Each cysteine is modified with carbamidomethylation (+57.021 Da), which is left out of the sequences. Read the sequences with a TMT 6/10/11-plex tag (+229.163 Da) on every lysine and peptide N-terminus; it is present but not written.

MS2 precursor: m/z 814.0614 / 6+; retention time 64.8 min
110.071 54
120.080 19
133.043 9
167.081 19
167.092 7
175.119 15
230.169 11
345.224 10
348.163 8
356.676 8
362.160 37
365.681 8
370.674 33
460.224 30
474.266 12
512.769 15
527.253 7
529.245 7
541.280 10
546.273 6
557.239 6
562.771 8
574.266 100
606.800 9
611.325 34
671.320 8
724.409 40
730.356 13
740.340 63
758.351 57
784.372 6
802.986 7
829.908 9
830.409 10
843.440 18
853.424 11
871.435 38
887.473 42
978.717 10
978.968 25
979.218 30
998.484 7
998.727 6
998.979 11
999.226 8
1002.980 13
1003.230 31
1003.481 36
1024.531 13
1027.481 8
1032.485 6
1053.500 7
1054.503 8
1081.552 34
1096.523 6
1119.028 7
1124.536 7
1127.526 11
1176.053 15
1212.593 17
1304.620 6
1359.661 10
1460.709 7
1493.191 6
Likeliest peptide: DDNPSLPPFERPEAEAMCTSFKENPTTFMGHYLHEVAR
Probability: 99%
Modifications: only the fixed ones
Chemical formula: C209[13C]8H326N54[15N]2O66S3
Monoisotopic mass: 4878.3246 Da
Mass error: +0.0 ppm
Intensity explained: 63%
Backbone bonds with an ion: 18 of 37
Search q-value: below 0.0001
Protein: Albumin (Alb, P07724)
Position in protein: 131-168
Organism: Mus musculus
Precursor neutral mass: 4878.325 Da
What each peak is: y1 (175.119), y3 (345.224), y4 (474.266), y5 (611.325), y6 (724.409), y7 (887.473), y8 (1024.531), y8²⁺ (512.769), y9 (1081.552), y9²⁺ (541.280), y10²⁺ (606.800), y11 (1359.661), y12 (1460.709), y14²⁺ (829.908), y31³⁺ (1304.620), b2 (460.224), b3 (574.266), b4 (671.320), b5 (758.351), b6 (871.435), b3-NH3 (557.239), b5-H2O (740.340), b6-H2O (853.424), b17-H2O²⁺ (1054.503), a3 (546.273), a5 (730.356), a6 (843.440), H immonium (110.071), F immonium (120.080), C(cam) immonium (133.043), intact tag (230.169), y14²⁺ M+1 (830.409)

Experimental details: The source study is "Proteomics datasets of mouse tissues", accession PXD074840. Sampled organism(s): Mus musculus. Recorded for this sample: strain: C57BL/6N; sex: male and female mixed in TMT set. The enzyme used for digestion was trypsin. These are HCD spectra acquired on Orbitrap Exploris 240.